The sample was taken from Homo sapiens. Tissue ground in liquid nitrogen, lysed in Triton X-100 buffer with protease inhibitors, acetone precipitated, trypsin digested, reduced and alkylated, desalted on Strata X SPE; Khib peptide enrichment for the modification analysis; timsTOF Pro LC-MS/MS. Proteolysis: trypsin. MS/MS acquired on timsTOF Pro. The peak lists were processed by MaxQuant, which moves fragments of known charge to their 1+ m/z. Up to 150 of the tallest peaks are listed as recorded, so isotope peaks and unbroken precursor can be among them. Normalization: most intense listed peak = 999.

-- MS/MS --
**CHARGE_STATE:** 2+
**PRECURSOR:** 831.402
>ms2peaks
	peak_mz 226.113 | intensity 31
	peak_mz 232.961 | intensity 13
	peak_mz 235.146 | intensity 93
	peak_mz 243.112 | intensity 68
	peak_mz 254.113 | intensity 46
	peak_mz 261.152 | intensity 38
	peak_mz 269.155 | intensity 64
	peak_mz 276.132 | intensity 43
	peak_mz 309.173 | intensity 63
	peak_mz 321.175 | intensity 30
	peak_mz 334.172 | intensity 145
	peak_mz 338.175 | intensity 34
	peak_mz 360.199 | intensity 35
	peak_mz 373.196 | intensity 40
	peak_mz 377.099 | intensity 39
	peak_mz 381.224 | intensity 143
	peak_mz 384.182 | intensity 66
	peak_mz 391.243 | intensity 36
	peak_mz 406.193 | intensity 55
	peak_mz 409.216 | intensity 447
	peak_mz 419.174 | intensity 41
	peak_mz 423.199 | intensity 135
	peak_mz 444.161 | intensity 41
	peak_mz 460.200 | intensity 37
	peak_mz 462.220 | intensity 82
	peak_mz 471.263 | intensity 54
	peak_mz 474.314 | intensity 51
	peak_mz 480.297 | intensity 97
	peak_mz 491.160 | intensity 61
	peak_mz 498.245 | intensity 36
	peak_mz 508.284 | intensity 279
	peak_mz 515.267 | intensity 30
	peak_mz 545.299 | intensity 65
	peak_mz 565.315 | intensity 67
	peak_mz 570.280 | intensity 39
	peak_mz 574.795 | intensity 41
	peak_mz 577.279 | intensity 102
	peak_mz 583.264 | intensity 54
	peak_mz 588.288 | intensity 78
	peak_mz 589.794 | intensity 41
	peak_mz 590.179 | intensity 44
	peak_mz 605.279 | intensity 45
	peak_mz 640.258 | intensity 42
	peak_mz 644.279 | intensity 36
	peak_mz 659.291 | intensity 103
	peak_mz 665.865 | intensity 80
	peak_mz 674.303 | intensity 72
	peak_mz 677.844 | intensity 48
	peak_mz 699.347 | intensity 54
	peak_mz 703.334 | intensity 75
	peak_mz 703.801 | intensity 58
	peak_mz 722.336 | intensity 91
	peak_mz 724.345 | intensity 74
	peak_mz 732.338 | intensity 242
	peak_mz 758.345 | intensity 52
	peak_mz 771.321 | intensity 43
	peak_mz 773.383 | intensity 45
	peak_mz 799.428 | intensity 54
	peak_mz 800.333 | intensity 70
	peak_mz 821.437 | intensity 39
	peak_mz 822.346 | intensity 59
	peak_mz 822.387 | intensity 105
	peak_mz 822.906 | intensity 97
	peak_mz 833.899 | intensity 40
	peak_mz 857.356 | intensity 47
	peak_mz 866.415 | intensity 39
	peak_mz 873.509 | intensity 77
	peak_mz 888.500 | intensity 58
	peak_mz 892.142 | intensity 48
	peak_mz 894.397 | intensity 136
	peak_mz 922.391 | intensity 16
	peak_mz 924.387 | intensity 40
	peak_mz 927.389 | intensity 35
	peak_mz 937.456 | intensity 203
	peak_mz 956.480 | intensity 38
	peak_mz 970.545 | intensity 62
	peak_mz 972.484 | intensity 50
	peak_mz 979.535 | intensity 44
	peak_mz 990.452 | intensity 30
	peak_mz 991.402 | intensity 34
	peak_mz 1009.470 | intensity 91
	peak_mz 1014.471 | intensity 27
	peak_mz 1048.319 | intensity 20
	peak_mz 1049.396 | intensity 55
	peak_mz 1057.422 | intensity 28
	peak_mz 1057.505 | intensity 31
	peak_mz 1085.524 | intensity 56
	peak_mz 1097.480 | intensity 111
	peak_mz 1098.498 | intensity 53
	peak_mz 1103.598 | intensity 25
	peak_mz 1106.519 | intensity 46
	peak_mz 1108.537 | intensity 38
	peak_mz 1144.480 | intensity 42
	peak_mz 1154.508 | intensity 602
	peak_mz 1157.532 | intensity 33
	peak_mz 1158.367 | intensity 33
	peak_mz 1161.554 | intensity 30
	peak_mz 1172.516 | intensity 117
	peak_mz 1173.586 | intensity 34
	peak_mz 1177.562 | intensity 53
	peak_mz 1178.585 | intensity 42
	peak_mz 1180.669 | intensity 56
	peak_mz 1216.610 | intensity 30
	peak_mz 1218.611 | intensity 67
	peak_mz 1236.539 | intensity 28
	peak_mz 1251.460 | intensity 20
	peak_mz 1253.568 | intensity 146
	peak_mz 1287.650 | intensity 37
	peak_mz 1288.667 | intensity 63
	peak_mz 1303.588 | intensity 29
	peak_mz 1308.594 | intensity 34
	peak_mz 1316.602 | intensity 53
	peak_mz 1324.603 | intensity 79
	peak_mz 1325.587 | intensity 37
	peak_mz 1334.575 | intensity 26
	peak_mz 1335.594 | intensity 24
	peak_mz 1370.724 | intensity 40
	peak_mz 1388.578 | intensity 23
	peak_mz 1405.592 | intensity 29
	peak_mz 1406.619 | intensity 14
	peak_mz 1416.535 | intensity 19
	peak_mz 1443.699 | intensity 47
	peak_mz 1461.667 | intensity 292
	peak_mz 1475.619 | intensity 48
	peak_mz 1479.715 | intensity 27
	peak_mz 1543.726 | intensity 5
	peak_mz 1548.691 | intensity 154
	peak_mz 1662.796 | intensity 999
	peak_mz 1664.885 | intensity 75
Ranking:
1) LSHAVGC[Carbamidomethyl]AFAAC[Carbamidomethyl]LER - secure
Chemical formula: C70H112N22O21S2; Calculated mass: 1660.7814 Da; Explained intensity: 31%; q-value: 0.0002
Peak assignments: 577.279 is y4, 866.415 is y7, 937.456 is y8, 1097.480 is y9, 1154.508 is y10, 1253.568 is y11, 1324.603 is y12, 1461.667 is y13, 1548.691 is y14, 338.175 is b3, 409.216 is b4, 508.284 is b5, 565.315 is b6, 1014.471 is b10, 1085.524 is b11, 1236.539 is y11-NH3, 722.336 is y13-H2O 2+, 381.224 is a4, 822.387 is precursor-H2O 2+